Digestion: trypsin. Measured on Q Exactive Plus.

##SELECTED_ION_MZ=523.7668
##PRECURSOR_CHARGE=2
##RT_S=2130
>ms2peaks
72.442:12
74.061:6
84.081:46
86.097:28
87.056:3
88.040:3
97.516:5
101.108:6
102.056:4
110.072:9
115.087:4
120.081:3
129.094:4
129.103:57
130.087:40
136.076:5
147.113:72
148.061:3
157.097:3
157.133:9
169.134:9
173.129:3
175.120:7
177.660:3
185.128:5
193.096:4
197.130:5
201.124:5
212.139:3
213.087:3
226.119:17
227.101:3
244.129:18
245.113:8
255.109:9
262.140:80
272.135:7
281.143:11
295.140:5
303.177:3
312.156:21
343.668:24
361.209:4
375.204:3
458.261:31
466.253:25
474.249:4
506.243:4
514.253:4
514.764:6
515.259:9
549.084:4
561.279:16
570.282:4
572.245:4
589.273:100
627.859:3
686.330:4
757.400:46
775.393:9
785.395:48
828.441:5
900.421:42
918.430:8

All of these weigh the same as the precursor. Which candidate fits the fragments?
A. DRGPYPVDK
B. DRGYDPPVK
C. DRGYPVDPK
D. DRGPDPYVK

DRGPYPVDK, candidate A. The number of matched b and y ions is 13 for A, 5 for B, 8 for C and 5 for D.

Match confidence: 0.99
Matched peaks:
ion	m/z
K-NH3 immonium	84.081
a1+	88.040
K immonium	101.108
y1-H2O+	129.103
y1-NH3+	130.087
Y immonium	136.076
y1+	147.113
internal-PV-CO	169.134
internal-PV	197.130
y2-H2O+	244.129
y2-NH3+	245.113
b2-NH3+	255.109
y2+	262.140
b2+	272.135
b5++	295.140
internal-PVD	312.156
b6++	343.668
y3+	361.209
y4+	458.261
y8++	466.253
internal-RGPY	474.249
parent-H2O++	514.764
parent-NH3++	515.259
a5+	561.279
b5-NH3+	572.245
b5+	589.273
b6+	686.330
a7+	757.400
y7+	775.393
b7+	785.395
b8+	900.421